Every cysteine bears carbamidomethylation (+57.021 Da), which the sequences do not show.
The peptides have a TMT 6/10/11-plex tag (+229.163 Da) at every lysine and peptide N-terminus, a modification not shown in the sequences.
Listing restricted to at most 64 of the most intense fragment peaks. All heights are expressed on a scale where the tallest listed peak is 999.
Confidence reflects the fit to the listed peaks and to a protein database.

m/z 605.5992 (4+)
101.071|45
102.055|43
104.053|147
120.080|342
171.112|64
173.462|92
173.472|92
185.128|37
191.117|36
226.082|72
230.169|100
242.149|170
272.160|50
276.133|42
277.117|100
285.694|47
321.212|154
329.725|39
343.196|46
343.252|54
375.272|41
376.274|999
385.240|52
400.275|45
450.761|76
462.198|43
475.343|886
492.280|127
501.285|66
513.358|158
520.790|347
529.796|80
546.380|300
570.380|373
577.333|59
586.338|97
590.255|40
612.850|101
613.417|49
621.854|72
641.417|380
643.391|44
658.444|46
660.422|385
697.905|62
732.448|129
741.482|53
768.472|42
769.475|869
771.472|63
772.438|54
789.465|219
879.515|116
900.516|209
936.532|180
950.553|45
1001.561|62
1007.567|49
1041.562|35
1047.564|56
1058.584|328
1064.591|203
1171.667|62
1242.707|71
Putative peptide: IGIGAQMTGLALGAFENAVK
P(correct): 99%
Mass error: -1.4 ppm
Matched intensity: 77%
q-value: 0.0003
Protein: Short/branched chain specific acyl-CoA dehydrogenase, mitochondrial (CTHT_0037110, G0S7P9)
Location: 296-315
Protein's organism: Chaetomium thermophilum
Order not fixed by the main ion series: none
Fragment assignments: 101.071 is Imm-Q, 102.055 is Imm-E, 104.053 is Imm-M, 120.080 is Imm-F, 171.112 is int(GI), 185.128 is int(LA), 230.169 is tag ion, 242.149 is int(IGA), 272.160 is int(TGL), 276.133 is int(GAF), 277.117 is int(FE), 343.196 is int(TGLA), 343.252 is b(1), 376.274 is y(1), 400.275 is b(2), 462.198 is int(AFEN), 475.343 is y(2), 513.358 is b(3), 546.380 is y(3), 570.380 is b(4), 641.417 is b(5), 643.391 is y(4)-NH3, 660.422 is y(4), 741.482 is a(6), 769.475 is b(6), 772.438 is y(5)-NH3, 789.465 is y(5), 900.516 is b(7), 936.532 is y(6), 1001.561 is b(8), 1007.567 is y(7), 1041.562 is b(9)-NH3, 1047.564 is y(8)-NH3, 1058.584 is b(9), 1064.591 is y(8), 1171.667 is b(10), 1242.707 is b(11)

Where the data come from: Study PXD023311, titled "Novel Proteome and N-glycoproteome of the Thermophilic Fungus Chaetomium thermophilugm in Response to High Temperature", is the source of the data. The sample was sourced from Thermochaetoides thermophila. Sample conditions: strain: CGMCC 3.17990; material: mycelium; medium: CCM medium; time: 3 days growth; temperature: 30, 50 and 55 °C mixed in one TMT set; fraction: 8. The enzyme used for digestion was trypsin. Instrument: Q Exactive Plus; fragmentation: HCD.